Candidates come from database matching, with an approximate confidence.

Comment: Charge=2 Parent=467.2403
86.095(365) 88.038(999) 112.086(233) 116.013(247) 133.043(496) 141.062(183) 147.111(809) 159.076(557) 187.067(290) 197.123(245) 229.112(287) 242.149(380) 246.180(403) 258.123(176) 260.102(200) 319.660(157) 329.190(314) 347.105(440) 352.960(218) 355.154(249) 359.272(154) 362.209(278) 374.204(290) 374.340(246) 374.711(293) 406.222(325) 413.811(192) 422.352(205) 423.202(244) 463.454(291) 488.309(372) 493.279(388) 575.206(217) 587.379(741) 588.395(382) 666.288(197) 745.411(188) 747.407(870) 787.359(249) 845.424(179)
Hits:
1. DAC(cam)VEIVK: 0.99
Mods: carbamidomethylation on C3 | Monoisotopic mass: 932.4637 Da | Error: +2.5 ppm | Explained intensity: 51% | Cleavages seen: 6 of 7 | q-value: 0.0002 | Protein: proline--tRNA ligase (L484_022724, W9T0E9) | Protein positions: 425-432 | Observed mass: 932.466 Da | Stretches of unproven order: D1-A2
Assignments:
86.095(365)[immonium L/I] 88.038(999)[a1] 112.086(233)[unassigned] 116.013(247)[unassigned] 133.043(496)[immonium C(cam)] 141.062(183)[unassigned] 147.111(809)[y1] 159.076(557)[a2] 187.067(290)[unassigned] 197.123(245)[unassigned] 229.112(287)[unassigned] 242.149(380)[unassigned] 246.180(403)[y2] 258.123(176)[unassigned] 260.102(200)[unassigned] 319.660(157)[unassigned] 329.190(314)[unassigned] 347.105(440)[b3] 352.960(218)[unassigned] 355.154(249)[unassigned] 359.272(154)[y3] 362.209(278)[unassigned] 374.204(290)[y6 2+] 374.340(246)[unassigned] 374.711(293)[unassigned] 406.222(325)[unassigned] 413.811(192)[unassigned] 422.352(205)[unassigned] 423.202(244)[unassigned] 463.454(291)[unassigned] 488.309(372)[y4] 493.279(388)[unassigned] 575.206(217)[b5] 587.379(741)[y5] 588.395(382)[unassigned] 666.288(197)[unassigned] 745.411(188)[unassigned] 747.407(870)[y6] 787.359(249)[b7] 845.424(179)[unassigned]

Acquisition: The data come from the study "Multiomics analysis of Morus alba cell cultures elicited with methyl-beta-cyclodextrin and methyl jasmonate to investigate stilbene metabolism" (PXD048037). The sample was prepared from Morus alba. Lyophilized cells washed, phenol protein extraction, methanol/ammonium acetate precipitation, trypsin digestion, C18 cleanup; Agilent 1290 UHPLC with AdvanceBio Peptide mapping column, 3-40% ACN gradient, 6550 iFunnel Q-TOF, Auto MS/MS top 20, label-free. Sample conditions: material: suspension culture cells; extract: total protein, phenol extraction, tryptic digest; time: 24 h. The protease here was trypsin. Which instrument and fragmentation? 6550 iFunnel Q-TOF LC/MS and CID.